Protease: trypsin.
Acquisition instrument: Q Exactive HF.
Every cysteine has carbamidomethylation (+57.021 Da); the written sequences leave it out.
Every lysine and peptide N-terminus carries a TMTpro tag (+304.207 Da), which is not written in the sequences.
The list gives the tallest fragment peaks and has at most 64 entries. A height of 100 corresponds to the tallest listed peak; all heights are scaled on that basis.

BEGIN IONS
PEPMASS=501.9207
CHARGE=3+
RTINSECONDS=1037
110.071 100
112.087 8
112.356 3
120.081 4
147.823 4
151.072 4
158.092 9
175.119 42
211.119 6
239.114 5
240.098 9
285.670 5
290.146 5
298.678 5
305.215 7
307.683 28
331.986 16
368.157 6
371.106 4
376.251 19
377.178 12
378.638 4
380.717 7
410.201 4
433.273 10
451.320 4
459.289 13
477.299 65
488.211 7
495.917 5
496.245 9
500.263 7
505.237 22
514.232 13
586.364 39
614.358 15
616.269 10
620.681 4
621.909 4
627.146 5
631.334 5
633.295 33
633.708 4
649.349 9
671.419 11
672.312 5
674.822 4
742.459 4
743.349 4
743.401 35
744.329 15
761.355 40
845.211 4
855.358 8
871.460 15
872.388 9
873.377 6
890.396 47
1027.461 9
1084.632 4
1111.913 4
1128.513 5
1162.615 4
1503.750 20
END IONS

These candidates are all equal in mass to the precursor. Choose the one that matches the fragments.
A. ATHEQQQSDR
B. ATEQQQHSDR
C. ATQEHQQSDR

Answer: A, ATHEQQQSDR. The matched b and y ions number 17 for A, 8 for B and 12 for C.

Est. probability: 99%
Interpreted peaks: 175.12: y1; 290.15: y2; 377.18: y3; 505.24: y4; 633.30: y5; 761.36: y6; 890.40: y7; 1027.46: y8; 514.23: y8++; 1128.51: y9; 376.25: b1; 477.30: b2; 614.36: b3; 307.68: b3++; 743.40: b4; 871.46: b5; 500.26: b6++; 158.09: y1-NH3; 488.21: y4-NH3; 616.27: y5-NH3; 743.35: y6-H2O; 744.33: y6-NH3; 872.39: y7-H2O; 873.38: y7-NH3; 459.29: b2-H2O; 298.68: b3-H2O++; 586.36: a3; 495.92: p-H2O+++; 496.25: p-NH3+++; 1503.75: p; 211.12: internal TH-CO; 239.11: internal TH; 368.16: internal THE; 110.07: immonium H; 112.09: immonium R-NH3; 305.22: tag ion